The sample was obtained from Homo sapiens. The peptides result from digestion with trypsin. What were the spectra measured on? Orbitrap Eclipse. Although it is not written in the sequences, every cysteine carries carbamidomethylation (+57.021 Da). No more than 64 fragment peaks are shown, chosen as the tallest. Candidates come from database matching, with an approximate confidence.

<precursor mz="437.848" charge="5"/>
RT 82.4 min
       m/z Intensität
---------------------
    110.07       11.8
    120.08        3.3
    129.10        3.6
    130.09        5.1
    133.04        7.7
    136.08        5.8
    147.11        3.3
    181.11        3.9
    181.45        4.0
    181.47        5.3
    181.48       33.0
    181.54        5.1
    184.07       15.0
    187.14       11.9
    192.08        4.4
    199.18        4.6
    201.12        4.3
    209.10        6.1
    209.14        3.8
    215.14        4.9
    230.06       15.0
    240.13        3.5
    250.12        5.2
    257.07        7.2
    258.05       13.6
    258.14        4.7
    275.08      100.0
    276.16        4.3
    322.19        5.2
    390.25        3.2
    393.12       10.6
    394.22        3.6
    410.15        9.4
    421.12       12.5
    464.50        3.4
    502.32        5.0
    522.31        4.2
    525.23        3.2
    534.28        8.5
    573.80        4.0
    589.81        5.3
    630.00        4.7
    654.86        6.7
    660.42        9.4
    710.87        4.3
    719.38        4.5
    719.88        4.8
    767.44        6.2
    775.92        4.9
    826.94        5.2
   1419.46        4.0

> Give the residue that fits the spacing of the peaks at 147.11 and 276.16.
The spacing of 129.05 matches glutamate (E), whose residue mass is 129.04.

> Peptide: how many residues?
A total of 18 residues.

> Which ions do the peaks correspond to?
147.11  y(1) +K
276.16  y(2) +E
502.32  y(4) +LL
767.44  y(6) +HQ
534.28  y(8)++ +HY
654.86  y(10)++ +LQ
719.38  y(11)++ +E
775.92  y(12)++ +L
630.00  y(15)+++ +HVT
129.10  y(1)-H2O
130.09  y(1)-NH3
258.14  y(2)-H2O
589.81  y(9)-NH3++
710.87  y(11)-NH3++
199.18  a(2)
322.19  internal-LAH
110.07  imm H
136.08  imm Y

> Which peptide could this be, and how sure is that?
LLAHVTLELQHYHQLLEK (confidence 0.99)

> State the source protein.
Methionine--tRNA ligase, cytoplasmic (MARS1, P56192), residues 681 to 698.

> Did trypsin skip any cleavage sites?
No, none.